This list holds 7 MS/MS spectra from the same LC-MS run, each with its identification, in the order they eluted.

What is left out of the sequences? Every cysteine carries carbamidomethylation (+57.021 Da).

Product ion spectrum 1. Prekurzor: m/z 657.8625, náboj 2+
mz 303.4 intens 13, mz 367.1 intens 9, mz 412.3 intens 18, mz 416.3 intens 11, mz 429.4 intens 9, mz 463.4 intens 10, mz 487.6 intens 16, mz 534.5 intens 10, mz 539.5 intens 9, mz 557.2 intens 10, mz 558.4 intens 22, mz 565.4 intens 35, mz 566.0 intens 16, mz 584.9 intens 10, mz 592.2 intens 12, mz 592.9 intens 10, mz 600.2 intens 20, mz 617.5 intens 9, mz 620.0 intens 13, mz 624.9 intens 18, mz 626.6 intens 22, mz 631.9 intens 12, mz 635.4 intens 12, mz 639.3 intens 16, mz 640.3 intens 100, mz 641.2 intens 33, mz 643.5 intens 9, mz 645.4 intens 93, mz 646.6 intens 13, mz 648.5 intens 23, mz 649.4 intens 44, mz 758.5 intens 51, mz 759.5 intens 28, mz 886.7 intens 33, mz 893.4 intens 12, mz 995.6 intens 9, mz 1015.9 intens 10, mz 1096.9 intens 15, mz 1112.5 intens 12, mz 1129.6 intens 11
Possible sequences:
* GQNEQISAAIKR, probability 99%
Elemental formula: C54H95N19O19 | Mass error: +4.0 ppm | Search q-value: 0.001 | Source protein: NTF2 domain-containing protein (Tb10.70.5500, Q38C20) | Precursor neutral mass: 1313.710 Da
Peak annotations: y2 (303.4), b4-NH3 (412.3), y3 (416.3), b4 (429.4), y4 (487.6), b5-H2O (539.5), b5 (557.2), y5 (558.4), y10++ (565.4), y6 (645.4), y6 isotope (646.6), y7 (758.5), y7 isotope (759.5), y8 (886.7), b10-NH3 (995.6), y9 (1015.9), y10 (1129.6)

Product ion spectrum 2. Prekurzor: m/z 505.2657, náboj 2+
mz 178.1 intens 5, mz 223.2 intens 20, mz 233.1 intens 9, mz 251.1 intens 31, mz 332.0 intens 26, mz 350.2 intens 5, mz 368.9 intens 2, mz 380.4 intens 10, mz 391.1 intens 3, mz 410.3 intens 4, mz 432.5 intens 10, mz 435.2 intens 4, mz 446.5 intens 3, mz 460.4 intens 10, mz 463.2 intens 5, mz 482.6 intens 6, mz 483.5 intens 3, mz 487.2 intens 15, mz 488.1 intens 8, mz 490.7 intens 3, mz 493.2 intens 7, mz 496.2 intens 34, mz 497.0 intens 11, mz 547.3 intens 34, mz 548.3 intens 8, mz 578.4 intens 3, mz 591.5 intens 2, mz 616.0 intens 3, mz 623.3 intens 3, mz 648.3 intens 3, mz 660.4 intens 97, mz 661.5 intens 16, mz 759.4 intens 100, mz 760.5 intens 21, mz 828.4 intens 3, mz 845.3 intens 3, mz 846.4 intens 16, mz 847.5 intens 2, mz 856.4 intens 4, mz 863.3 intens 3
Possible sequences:
* YSVIDDAVK, probability 99%
Elemental formula: C45H72N10O16 | Mass error: +4.0 ppm | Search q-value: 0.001 | Source protein: Uncharacterized protein (Tb11.01.5380, Q382F5) | Precursor neutral mass: 1008.517 Da
Peak annotations: a2 (223.2), b2-H2O (233.1), b2 (251.1), b3-H2O (332.0), b3 (350.2), y7++ (380.4), a4 (435.2), b4 (463.2), parent-H2O++ (496.2), y5 (547.3), y5 isotope (548.3), b5 (578.4), y6 (660.4), y6 isotope (661.5), y7 (759.4), y7 isotope (760.5), y8-H2O (828.4), y8 (846.4), y8 isotope (847.5), b8 (863.3)

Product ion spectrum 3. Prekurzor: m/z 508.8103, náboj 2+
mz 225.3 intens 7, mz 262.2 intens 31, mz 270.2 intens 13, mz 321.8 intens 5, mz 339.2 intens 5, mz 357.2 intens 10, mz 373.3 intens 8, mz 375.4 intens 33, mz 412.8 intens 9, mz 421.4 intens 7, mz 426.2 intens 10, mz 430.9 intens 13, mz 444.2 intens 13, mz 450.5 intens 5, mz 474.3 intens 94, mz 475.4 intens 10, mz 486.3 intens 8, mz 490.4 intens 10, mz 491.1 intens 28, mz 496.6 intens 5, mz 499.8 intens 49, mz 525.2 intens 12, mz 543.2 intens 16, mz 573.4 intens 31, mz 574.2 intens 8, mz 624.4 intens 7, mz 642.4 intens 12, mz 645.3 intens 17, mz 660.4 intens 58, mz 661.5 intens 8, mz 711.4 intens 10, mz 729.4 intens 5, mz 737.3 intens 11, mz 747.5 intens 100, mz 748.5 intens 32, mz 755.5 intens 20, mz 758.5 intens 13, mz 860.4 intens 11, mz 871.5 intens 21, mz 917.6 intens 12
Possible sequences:
* VGISSVVLSR, probability 99%
Elemental formula: C44H81N13O14 | Mass error: +3.4 ppm | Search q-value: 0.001 | Source protein: CCR4-NOT transcription complex subunit 11 (Tb08.26N11.430, Q581Y6) | Precursor neutral mass: 1015.606 Da
Peak annotations: y2 (262.2), b3 (270.2), b4-H2O (339.2), b4 (357.2), y3 (375.4), b5-H2O (426.2), y8++ (430.9), b5 (444.2), y4 (474.3), y4 isotope (475.4), parent-H2O++ (499.8), b6-H2O (525.2), b6 (543.2), y5 (573.4), y5 isotope (574.2), b7-H2O (624.4), b7 (642.4), y6 (660.4), y6 isotope (661.5), y7-H2O (729.4), y7 (747.5), y7 isotope (748.5), b8 (755.5), y9 (917.6)

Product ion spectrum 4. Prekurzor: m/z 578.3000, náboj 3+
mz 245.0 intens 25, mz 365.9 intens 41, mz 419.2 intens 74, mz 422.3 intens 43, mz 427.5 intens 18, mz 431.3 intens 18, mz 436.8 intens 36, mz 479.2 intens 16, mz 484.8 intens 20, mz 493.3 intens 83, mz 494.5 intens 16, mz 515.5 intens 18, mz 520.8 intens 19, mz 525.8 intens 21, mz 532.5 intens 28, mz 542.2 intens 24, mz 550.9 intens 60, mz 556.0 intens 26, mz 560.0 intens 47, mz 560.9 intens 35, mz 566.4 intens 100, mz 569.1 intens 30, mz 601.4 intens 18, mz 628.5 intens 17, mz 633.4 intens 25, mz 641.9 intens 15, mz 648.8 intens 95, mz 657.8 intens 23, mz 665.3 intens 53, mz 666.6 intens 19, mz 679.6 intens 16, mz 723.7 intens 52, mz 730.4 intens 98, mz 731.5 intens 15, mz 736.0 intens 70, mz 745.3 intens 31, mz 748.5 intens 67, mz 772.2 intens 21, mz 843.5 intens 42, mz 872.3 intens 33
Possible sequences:
* DELKQEELDTLMLR, probability 99%
Elemental formula: C73H125N19O27S | Mass error: +4.0 ppm | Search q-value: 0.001 | Source protein: phosphopyruvate hydratase (Tb10.70.4740, Q38BV6) | Precursor neutral mass: 1731.878 Da
Peak annotations: b2 (245.0), y3 (419.2), y7++ (431.3), b7++ (436.8), b8++ (493.3), y4 (532.5), b9++ (550.9), b10++ (601.4), y5 (633.4), b11++ (657.8), y11-H2O++ (679.6), b12++ (723.7), y12++ (745.3), y6 (748.5), b7 (872.3)

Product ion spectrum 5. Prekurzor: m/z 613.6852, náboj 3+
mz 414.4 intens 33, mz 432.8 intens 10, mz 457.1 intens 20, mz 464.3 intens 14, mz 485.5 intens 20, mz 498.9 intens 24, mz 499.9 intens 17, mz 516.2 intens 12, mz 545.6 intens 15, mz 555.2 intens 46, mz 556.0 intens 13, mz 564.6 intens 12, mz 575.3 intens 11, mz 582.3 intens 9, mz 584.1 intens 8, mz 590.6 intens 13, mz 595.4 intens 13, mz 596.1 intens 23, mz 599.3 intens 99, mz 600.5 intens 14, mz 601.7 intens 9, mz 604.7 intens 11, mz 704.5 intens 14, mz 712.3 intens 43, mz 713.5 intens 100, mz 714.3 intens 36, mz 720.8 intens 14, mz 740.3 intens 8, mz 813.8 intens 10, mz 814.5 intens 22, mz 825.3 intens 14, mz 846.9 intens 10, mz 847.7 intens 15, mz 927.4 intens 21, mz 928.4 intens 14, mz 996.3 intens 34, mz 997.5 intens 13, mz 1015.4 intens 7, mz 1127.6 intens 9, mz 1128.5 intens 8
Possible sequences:
* SAGAIQSQAISLINAPGIK, probability 90%
Elemental formula: C80H139N23O26 | Mass error: +4.1 ppm | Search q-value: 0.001 | Source protein: Thioredoxin, putative (Tb04.1H19.870, Q584E2) | Precursor neutral mass: 1838.034 Da
Peak annotations: y4 (414.4), y9++ (457.1), b10++ (464.3), y5 (485.5), b11-H2O++ (498.9), b12-H2O++ (555.2), b12++ (564.6), y6-NH3 (582.3), y6 (599.3), y6 isotope (600.5), b15-H2O++ (704.5), y7 (712.3), b15++ (713.5), y14++ (720.8), b9 (814.5), b18++ (846.9), b10 (927.4), b10 isotope (928.4), b12 (1127.6)

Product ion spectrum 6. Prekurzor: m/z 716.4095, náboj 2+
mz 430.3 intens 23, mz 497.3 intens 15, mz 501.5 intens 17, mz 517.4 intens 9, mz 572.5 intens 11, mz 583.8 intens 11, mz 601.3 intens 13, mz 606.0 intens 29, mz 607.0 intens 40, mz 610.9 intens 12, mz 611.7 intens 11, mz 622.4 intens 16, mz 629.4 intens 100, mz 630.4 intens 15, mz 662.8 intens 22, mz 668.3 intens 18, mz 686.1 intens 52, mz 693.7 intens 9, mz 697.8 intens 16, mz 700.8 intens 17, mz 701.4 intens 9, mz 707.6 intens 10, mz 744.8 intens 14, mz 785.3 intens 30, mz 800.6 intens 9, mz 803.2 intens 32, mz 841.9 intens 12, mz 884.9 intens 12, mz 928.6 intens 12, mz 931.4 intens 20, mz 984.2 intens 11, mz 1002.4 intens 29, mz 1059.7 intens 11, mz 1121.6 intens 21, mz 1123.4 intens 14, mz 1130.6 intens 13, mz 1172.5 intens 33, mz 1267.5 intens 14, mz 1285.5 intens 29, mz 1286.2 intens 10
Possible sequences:
* STLSDSLVGAAGIIK, probability 99%
Elemental formula: C62H110N16O22 | Mass error: +4.5 ppm | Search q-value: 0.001 | Source protein: Elongation factor 2 (Tb10.70.2650, Q38BE4) | Precursor neutral mass: 1430.804 Da
Peak annotations: y4 (430.3), y5 (501.5), y6 (572.5), y13++ (622.4), y7 (629.4), y7 isotope (630.4), b7-H2O (686.1), parent-H2O++ (707.6), b8-H2O (785.3), b8 (803.2), y10 (928.6), b10 (931.4), b11 (1002.4), y12 (1130.6), b13 (1172.5), b14-H2O (1267.5), b14 (1285.5)

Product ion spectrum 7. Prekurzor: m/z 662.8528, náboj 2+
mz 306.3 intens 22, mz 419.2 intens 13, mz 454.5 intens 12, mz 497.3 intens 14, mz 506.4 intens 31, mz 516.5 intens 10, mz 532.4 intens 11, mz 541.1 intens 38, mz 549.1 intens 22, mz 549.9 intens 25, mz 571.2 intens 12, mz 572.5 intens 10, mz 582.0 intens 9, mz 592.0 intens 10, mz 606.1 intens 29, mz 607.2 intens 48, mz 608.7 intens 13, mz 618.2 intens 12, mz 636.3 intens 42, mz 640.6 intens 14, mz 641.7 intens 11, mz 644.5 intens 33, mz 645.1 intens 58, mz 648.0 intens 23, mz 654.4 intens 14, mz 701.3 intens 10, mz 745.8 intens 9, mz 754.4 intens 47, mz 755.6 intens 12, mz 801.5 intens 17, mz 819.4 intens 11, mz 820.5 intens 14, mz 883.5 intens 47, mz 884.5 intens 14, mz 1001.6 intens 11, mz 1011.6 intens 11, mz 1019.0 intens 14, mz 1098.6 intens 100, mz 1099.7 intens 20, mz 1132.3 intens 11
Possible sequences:
* LLSQEFTSLMR, probability 99%
Elemental formula: C58H97N15O18S | Mass error: +4.1 ppm | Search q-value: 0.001 | Source protein: Probable eukaryotic initiation factor 4A (Tb10.70.3290, Q38BK1) | Precursor neutral mass: 1323.691 Da
Peak annotations: y2 (306.3), y3 (419.2), y4 or y8++ (506.4), y9++ (549.9), b5 (571.2), y5 (607.2), b6-NH3 (701.3), y6 (754.4), b7-H2O (801.5), b7 (819.4), y7 (883.5), y7 isotope (884.5), b9-H2O (1001.6), y8 (1011.6), y9 (1098.6), y9 isotope (1099.7)

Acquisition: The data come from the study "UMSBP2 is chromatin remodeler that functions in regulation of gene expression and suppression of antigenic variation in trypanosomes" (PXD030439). The sample was obtained from Trypanosoma brucei. The study examines whether the Trypanosoma brucei zinc-finger protein UMSBP2 acts as a chromatin remodeler. Proteins binding UMSBP2 were captured from cell lysate on an affinity column carrying UMSBP2, eluted with high salt, separated by SDS-PAGE, and gel bands were identified by LC-MS/MS. Conditions of this sample: material: cell lysate; treatment: affinity pull-down with TbUMSBP2 bait; extract: high-salt eluate, SDS-PAGE gel band, tryptic digest. Protease for the digest: trypsin. Fragmentation was carried out by CID, with LTQ Orbitrap as the instrument. Low-resolution MS/MS; allow 0.5 m/z on fragment masses.